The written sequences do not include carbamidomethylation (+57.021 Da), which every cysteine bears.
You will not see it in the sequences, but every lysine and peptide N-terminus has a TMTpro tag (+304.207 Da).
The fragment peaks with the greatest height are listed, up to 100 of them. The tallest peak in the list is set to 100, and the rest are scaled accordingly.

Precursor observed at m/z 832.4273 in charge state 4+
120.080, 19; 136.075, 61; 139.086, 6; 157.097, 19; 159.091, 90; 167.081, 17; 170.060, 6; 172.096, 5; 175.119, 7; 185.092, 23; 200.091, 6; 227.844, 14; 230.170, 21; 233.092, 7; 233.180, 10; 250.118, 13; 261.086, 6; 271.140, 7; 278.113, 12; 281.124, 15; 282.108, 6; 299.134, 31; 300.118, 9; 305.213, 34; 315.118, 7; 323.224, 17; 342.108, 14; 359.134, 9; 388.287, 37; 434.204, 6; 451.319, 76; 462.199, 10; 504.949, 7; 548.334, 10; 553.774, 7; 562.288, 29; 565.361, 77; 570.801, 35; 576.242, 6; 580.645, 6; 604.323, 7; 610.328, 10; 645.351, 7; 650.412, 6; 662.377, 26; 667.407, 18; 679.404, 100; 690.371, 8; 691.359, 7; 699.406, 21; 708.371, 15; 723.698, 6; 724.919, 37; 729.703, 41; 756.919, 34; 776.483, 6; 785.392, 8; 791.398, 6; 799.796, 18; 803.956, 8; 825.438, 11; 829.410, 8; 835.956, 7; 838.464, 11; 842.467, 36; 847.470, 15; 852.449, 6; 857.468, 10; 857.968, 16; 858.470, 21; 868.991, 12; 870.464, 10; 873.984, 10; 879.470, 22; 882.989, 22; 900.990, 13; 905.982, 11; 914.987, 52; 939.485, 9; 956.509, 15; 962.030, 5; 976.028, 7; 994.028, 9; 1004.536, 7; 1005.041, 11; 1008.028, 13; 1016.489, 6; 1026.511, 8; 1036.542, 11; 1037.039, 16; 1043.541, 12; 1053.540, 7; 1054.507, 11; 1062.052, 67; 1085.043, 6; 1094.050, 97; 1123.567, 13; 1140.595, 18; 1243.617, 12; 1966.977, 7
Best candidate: RKM[+15.9949]EIDDGTSAWGDPSNYNNK
ID confidence: very high, 99%
Lower-ranked matches: -
Modifications: oxidation on M3
Chemical formula: C124[13C]21H227N33[15N]6O47S
Calculated mass: 3325.6819 Da
Explained intensity: 65%
Bond coverage: 14 of 20
Source protein: Trinucleotide repeat-containing gene 6C protein (TNRC6C, Q9HCJ0)
Protein positions: 930-950
Taxon: Homo sapiens
Fragment assignments:
- 136.075: Y immonium
- 157.097: PS-28 internal
- 159.091: W immonium
- 167.081: PS-18 internal
- 185.092: PS internal
- 250.118: NY-28 internal
- 278.113: NY internal
- 281.124: PSN-18 internal
- 282.108: DPS-18 internal
- 299.134: PSN internal
- 300.118: DPS internal
- 305.213: cleaved tag
- 359.134: WGD internal
- 451.319: y1
- 462.199: PSNY internal
- 504.949: b7^3+
- 548.334: y2-17
- 562.288: y7-17^2+
- 565.361: y2
- 570.801: y7^2+
- 576.242: PSNYN internal
- 610.328: b11^3+
- 662.377: y3-17
- 679.404: y3
- 691.359: b13^3+
- 699.406: b6^2+
- 729.703: b14^3+
- 756.919: b7^2+
- 825.438: y4-17
- 835.956: b9^2+
- 842.467: y4
- 870.464: b10-18^2+
- 879.470: b10^2+
- 905.982: b11-18^2+
- 914.987: b11^2+
- 939.485: y5-17
- 956.509: y5
- 1008.028: b12^2+
- 1026.511: y6-17
- 1036.542: b13^2+
- 1037.039: b13^2+ isotope
- 1043.541: y6
- 1085.043: b14-18^2+
- 1094.050: b14^2+
- 1123.567: y7-17
- 1140.595: y7

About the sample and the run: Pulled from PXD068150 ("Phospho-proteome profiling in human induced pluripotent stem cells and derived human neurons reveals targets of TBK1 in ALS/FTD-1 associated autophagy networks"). Taxon: Homo sapiens. The enzyme used for digestion was trypsin. Fragmentation = HCD.